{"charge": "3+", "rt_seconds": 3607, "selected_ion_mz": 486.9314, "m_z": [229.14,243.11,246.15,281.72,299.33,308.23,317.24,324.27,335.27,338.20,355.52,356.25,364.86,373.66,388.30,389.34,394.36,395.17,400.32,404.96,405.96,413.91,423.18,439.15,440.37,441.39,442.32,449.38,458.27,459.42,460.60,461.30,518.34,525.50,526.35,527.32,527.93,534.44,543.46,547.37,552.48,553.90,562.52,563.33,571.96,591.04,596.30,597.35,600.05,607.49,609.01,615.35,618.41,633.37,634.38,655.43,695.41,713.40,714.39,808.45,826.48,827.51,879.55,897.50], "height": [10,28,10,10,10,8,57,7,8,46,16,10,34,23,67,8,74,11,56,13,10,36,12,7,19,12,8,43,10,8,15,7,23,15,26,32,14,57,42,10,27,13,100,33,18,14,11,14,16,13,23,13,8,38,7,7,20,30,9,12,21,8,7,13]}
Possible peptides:
1. EILEEVLASSAAAR | very strong
Chemical formula: C62H107N17O23
Precursor mass error: -0.1 ppm
Share of listed intensity explained: 57%
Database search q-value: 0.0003
Order not fixed by the main ion series: E1-I2, E4-V6, A13-R14
Explained peaks:
* 229.14 = y2-NH3
* 243.11 = b2
* 246.15 = y2
* 281.72 = y6^2
* 317.24 = y3
* 338.20 = b3-H2O
* 356.25 = b3
* 373.66 = y8^2
* 388.30 = y4
* 389.34 = y4 13C
* 404.96 = b7-H2O^2
* 413.91 = b7^2
* 449.38 = b8^2
* 458.27 = y5-NH3
* 527.32 = b10-H2O^2
* 552.48 = y11^2
* 562.52 = y6
* 563.33 = y6 13C
* 571.96 = b11^2
* 596.30 = b5-H2O
* 607.49 = b12^2
* 609.01 = y12^2
* 633.37 = y7
* 634.38 = y7 13C
* 695.41 = b6-H2O
* 713.40 = b6
* 714.39 = b6 13C
* 808.45 = b7-H2O
* 826.48 = b7
* 827.51 = b7 13C
* 879.55 = b8-H2O
* 897.50 = b8

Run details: Taxon: Trypanosoma cruzi Dm28c. Experimental condition: strain: Dm28c; treatment: pull-down bait TcSub2. Protein digestion was performed with trypsin. MS used: LTQ Orbitrap XL ETD. Fragments were measured at unit resolution, so match them within 0.5 m/z.